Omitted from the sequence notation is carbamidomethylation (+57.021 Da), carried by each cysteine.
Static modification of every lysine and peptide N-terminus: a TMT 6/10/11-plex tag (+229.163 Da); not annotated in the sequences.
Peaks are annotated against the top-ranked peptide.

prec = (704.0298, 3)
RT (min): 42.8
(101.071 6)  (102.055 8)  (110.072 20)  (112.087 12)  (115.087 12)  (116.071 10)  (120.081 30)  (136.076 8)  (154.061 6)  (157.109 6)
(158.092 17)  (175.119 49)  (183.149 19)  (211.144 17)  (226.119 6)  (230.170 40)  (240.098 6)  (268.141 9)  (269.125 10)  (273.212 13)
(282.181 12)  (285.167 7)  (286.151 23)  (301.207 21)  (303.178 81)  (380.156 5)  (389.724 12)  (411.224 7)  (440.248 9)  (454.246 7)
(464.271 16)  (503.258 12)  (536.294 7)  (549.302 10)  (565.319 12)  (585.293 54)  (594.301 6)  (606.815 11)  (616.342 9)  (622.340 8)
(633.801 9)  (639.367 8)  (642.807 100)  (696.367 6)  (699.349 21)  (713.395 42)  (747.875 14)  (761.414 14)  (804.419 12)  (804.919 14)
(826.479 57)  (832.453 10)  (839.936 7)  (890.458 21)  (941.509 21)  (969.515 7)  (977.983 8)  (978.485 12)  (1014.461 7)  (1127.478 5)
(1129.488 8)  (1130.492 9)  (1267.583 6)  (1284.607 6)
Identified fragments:
ion	m/z
y1 +R	175.119
y2 +Q	303.178
y4 +AE	503.258
y5 +L	616.342
y6 +P	713.395
y7 +L	826.479
y8 +D	941.509
b1 +A	301.207
b2 +Y	464.271
b3 +T	565.319
b4 +G	622.340
b5 2+ +R	389.724
b6 2+ +E	454.246
b8 2+ +FD	585.293
b9 +D	1284.607
b9 2+	642.807
b10 2+ +L	699.349
b11 2+ +P	747.875
b12 2+ +L	804.419
b13 2+ +A	839.936
y1-H2O	157.109
y1-NH3	158.092
y2-H2O	285.167
y2-NH3	286.151
y6-NH3	696.367
b5-NH3	761.414
b6-NH3	890.458
b9-NH3	1267.583
b9-H2O 2+	633.801
a1	273.212
int. LP-CO	183.149
int. LP	211.144
int. PLA	282.181
int. PLAE	411.224
imm Q	101.071
imm E	102.055
imm R-NH3	112.087
imm F	120.081
imm Y	136.076
whole tag	230.170
b12 2+ isotope	804.919
Candidate sequences: {"AYTGREFDDLPLAEQR": "firm"}
Molecular formula: C90[13C]4H145N24[15N]O30; Monoisotopic mass: 2109.0694 Da; Cleavages seen: 14 of 15; Protein match: Sarcoplasmic/endoplasmic reticulum calcium ATPase 1 (Atp2a1, Q8R429); Location: 652-667; Organism: Mus musculus; Observed mass: 2109.068 Da; Stretches of unproven order: F7-D8

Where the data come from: The biological source of the sample is Mus musculus. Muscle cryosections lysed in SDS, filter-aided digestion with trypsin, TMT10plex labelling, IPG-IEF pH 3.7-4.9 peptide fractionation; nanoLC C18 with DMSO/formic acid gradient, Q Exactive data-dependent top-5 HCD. Sample conditions: strain: C57BL/6 background; material: tibialis anterior muscle; health: mixed: healthy and Duchenne muscular dystrophy models; multiplexed genotypes: wild type, mdx, mdx52 (3 mice each); fraction: IEF fraction 39. Digestion: trypsin. MS instrument: Q Exactive | fragmentation: HCD.